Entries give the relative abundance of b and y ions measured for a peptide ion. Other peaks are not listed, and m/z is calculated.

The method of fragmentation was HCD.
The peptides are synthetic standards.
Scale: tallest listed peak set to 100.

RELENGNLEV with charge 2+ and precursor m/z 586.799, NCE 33
118.086 13 y1
247.129 3 y2
286.151 4 b2
321.664 2 b5^2
350.175 4 b6^2
399.235 16 b3
407.196 4 b7^2
463.738 15 b8^2
528.278 23 b4
642.321 15 b5
699.342 21 b6
813.385 100 b7
926.469 34 b8
1055.512 16 b9

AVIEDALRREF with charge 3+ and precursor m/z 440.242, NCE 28
171.113 8 b2
396.230 7 y6^2
453.743 6 y7^2
518.265 19 y8^2
574.807 100 y9^2
624.341 6 y10^2

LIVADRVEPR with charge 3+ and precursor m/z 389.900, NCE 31
175.119 16 y1
227.175 7 b2
272.172 51 y2
328.696 11 y5^2
386.209 3 y6^2
401.214 2 y3
421.728 14 y7^2
471.262 100 y8^2
500.283 4 y4
527.804 37 y9^2

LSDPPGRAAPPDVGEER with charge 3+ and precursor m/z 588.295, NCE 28
175.119 12 y1
201.123 8 b2
304.162 3 y2
316.150 4 b3
413.203 2 b4
433.230 4 b9^2
449.717 20 y8^2
481.756 3 b10^2
490.226 7 y4
587.796 18 b12^2
589.294 8 y5
627.315 2 y12^2
675.842 21 y13^2
704.321 2 y6
724.368 100 y14^2
781.882 15 y15^2
801.374 10 y7
825.398 16 y16^2
865.453 8 b9
898.427 6 y8

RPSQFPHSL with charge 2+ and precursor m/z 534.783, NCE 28
110.071 7 H immonium
132.102 4 y1
219.134 14 y2
254.161 2 b2
308.664 9 b5^2
341.193 1 b3
356.193 9 y3
357.190 12 b6^2
425.720 100 b7^2
453.246 16 y4
469.236 81 b8^2
600.314 2 y5
616.320 66 b5
713.373 9 b6
815.405 1 y7
850.432 18 b7
912.457 3 y8
937.464 1 b8

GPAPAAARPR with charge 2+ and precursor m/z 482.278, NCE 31
155.081 29 b2
175.119 6 y1
226.119 13 b3
272.172 6 y2
369.722 100 y7^2
405.241 6 y8^2
453.767 6 y9^2
570.347 6 y5
641.384 6 y6
738.437 32 y7
809.474 10 y8

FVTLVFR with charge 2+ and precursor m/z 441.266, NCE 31
175.119 7 y1
247.144 14 b2
322.187 5 y2
348.192 2 b3
421.256 14 y3
534.340 13 y4
635.388 100 y5
734.456 9 y6

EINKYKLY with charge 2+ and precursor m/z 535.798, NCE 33
182.081 100 y1
295.165 51 y2
357.177 7 b3
357.713 4 y5^2
388.719 2 b6^2
414.734 29 y6^2
423.260 39 y3
445.261 22 b7^2
471.276 15 y7^2
485.272 9 b4
586.324 35 y4
648.335 24 b5
714.419 28 y5
776.430 14 b6
828.461 55 y6
889.514 13 b7
941.545 3 y7